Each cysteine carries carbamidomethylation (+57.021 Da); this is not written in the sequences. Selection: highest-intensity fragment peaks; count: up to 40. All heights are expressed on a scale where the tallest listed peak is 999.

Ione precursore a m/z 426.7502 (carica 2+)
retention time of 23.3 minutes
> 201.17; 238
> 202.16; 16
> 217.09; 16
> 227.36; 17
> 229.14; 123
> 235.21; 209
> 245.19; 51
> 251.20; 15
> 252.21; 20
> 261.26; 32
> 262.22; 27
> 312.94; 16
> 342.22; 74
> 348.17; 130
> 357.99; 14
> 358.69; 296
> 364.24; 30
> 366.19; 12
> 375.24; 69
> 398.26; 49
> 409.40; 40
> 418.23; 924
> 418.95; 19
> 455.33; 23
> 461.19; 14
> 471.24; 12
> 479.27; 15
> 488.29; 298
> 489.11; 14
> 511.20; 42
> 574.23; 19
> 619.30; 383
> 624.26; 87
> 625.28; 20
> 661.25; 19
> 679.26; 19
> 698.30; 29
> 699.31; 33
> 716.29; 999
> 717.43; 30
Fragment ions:
- a2, 201.17
- b2, 229.14
- y2, 261.26
- b3, 342.22
- y3, 398.26
- precursor-H2O^2, 418.23
- b4, 455.33
- y4, 511.20
- y5, 624.26
- y5+i, 625.28
Sequence: DILLHNK (probable)
Mods: none
Chemical formula: C38H65N11O11
Theoretical neutral mass: 851.4865 Da
Share of listed intensity explained: 36%
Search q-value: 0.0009
Protein: Prephenate dehydrogenase (tyrA, P20692)
Protein positions: 238-244
Protein's organism: Bacillus subtilis
Observed mass: 851.486 Da

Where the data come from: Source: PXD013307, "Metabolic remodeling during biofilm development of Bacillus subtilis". Sampled organism(s): Bacillus subtilis subsp. subtilis NCIB 3610 = ATCC 6051 = DSM 10. Conditions of this sample: strain: NCIB 3610; material: pellicle biofilm cells; time: 32 h. Protein digestion was performed with trypsin. The technique used to fragment the peptides was HCD. MS2 resolution: low (0.5 m/z tolerance).